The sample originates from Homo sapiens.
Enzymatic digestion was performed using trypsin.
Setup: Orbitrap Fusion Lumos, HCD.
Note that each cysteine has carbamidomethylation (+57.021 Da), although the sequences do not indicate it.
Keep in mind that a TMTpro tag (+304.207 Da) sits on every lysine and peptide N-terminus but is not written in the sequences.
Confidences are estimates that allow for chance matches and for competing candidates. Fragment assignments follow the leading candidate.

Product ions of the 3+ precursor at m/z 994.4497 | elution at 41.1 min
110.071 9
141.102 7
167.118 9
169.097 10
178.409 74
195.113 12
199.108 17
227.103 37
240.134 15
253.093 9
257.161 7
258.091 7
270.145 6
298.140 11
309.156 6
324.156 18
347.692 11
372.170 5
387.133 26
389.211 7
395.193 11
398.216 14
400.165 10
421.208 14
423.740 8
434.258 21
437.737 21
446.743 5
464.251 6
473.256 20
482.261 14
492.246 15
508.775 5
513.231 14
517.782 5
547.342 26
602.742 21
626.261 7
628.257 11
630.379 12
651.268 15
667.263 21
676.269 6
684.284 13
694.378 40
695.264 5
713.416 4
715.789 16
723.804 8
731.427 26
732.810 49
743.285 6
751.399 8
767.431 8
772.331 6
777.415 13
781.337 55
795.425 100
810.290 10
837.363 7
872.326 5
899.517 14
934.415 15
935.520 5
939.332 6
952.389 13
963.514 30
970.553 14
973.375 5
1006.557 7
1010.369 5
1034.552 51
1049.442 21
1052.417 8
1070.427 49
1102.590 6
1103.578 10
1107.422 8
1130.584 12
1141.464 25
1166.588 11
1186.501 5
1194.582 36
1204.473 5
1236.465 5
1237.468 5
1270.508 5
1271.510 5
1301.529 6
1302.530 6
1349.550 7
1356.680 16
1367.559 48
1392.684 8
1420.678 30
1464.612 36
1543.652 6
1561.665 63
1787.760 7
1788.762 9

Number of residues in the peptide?
24 amino acid residues.

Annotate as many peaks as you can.
110.071 → immonium H
141.102 → internal PA-28
167.118 → internal PP-28
169.097 → internal PA
195.113 → internal PP
199.108 → internal TP
227.103 → internal PE
240.134 → internal PAA
253.093 → internal DH
258.091 → internal CP
270.145 → internal TPA
298.140 → internal PEA
324.156 → internal PEP
387.133 → internal CPE
395.193 → internal PPEA
400.165 → internal PAAC
421.208 → internal PEPP
434.258 → b(1)
492.246 → internal PPPEA
513.231 → y(4)
547.342 → b(2)
626.261 → internal PAACPE
628.257 → y(5)
630.379 → b(3)-64
684.284 → y(12)^2+
694.378 → b(3)
695.264 → internal PTEDDH
723.804 → y(13)-18^2+
731.427 → b(4)-64
732.810 → y(13)^2+
743.285 → y(6)
767.431 → a(4)
772.331 → y(14)-18^2+
777.415 → b(4)-18
781.337 → y(14)^2+
795.425 → b(4)
872.326 → y(7)
899.517 → b(6)-64
935.520 → a(6)
963.514 → b(6)
970.553 → b(7)-64
973.375 → y(8)
1006.557 → a(7)
1034.552 → b(7)
1052.417 → y(9)-18
1070.427 → y(9)
1130.584 → b(8)-64
1141.464 → y(10)
1166.588 → a(8)
1194.582 → b(8)
1270.508 → y(11)
1271.510 → y(11) iso1
1349.550 → y(12)-18
1356.680 → b(10)-64
1367.559 → y(12)
1392.684 → a(10)
1420.678 → b(10)
1464.612 → y(13)
1543.652 → y(14)-18
1561.665 → y(14)
1787.760 → y(16)
1788.762 → y(16) iso1

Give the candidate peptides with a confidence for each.
ELM(+15.99)TPAACPEPPPEAPTEDDHDEL (0.99)

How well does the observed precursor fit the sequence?
Since the calculated m/z is 994.4499, the error works out to -0.2 ppm.

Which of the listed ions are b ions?
b1, b2, b3, b4, b6, b7, b8 and b10.

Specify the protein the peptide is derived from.
Glucosidase 2 subunit beta (PRKCSH, P14314), residues 505 to 528.